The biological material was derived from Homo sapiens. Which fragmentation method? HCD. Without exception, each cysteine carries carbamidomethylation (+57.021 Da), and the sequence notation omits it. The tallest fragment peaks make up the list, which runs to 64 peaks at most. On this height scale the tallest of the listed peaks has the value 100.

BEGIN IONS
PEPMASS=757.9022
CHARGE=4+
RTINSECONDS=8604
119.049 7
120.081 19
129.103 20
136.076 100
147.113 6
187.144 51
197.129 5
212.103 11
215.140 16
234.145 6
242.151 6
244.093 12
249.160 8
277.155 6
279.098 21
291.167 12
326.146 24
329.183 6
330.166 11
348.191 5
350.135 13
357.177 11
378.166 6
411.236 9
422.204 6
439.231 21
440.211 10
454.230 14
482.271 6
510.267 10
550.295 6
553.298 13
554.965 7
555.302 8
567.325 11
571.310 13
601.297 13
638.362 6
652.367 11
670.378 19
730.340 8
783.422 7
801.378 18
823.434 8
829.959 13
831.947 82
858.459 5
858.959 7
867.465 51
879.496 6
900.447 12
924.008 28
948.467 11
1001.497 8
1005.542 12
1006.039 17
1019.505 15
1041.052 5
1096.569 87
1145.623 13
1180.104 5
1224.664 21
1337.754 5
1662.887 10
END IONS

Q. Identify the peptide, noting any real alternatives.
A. TLDAGLVYDAYLAPNNLKPVVAEFYGSK
P(correct): 0.99
Close rivals: -

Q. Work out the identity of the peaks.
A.
- immonium F, 120.081
- y1-H2O, 129.103
- immonium Y, 136.076
- y1, 147.113
- a2, 187.144
- b2-H2O, 197.129
- int PN, 212.103
- b2, 215.140
- y2, 234.145
- int AGL, 242.151
- int DAG, 244.093
- int YL-CO, 249.160
- int YL, 277.155
- int YD, 279.098
- y3, 291.167
- int PNN, 326.146
- b3, 330.166
- int AYL, 348.191
- int YDA, 350.135
- int LDAG, 357.177
- int VYD, 378.166
- int PNNL, 439.231
- b5-H2O, 440.211
- y4, 454.230
- b6-H2O, 553.298
- y15^3+, 554.965
- y15^3+ M+1, 555.302
- int PNNLK, 567.325
- b6, 571.310
- y5, 601.297
- b7-H2O, 652.367
- b7, 670.378
- y6, 730.340
- y14^2+, 783.422
- y7, 801.378
- y15-NH3^2+, 823.434
- y15^2+, 831.947
- y16-H2O^2+, 858.459
- y16-NH3^2+, 858.959
- y16^2+, 867.465
- y8, 900.447
- y17^2+, 924.008
- b9, 948.467
- b10-H2O, 1001.497
- y18^2+, 1005.542
- y18^2+ M+1, 1006.039
- b10, 1019.505
- y19^2+, 1041.052
- y10, 1096.569
- y21^2+, 1180.104
- y11, 1224.664
- y12, 1337.754
- y15, 1662.887